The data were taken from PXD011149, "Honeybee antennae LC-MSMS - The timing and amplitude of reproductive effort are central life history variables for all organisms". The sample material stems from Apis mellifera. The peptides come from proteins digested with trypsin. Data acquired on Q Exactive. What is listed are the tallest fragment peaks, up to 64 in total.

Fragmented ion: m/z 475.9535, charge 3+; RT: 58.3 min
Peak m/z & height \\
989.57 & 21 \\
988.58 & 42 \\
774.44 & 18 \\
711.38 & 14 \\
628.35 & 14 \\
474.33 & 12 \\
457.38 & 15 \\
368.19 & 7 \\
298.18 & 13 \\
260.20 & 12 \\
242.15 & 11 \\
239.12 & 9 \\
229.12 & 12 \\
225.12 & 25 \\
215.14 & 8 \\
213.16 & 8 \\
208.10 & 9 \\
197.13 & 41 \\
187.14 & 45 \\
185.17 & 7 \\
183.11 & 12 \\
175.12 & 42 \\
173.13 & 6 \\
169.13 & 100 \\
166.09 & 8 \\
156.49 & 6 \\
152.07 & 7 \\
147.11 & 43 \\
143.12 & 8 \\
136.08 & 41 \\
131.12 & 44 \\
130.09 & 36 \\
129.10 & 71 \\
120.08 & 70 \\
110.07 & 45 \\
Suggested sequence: IQPVTLYHTLLK (confidence 0.99)
Modifications: none
Share of listed intensity explained: 49%
Bond coverage: 7 of 11
Taxon: Apis mellifera
Observed mass: 1424.839 Da
Stretches of unproven order: I1-Q2, P3-V4, T5-L6, Y7-H8
Interpreted peaks: 147.11: y1+, 260.20: y2+, 187.14: y3++, 474.33: y4+, 774.44: y6+, 988.58: y8+, 242.15: b2+, 129.10: y1-H2O+, 130.09: y1-NH3+, 225.12: b2-NH3+, 298.18: int PVT, 711.38: int PVTLYH, 110.07: H immonium, 136.08: Y immonium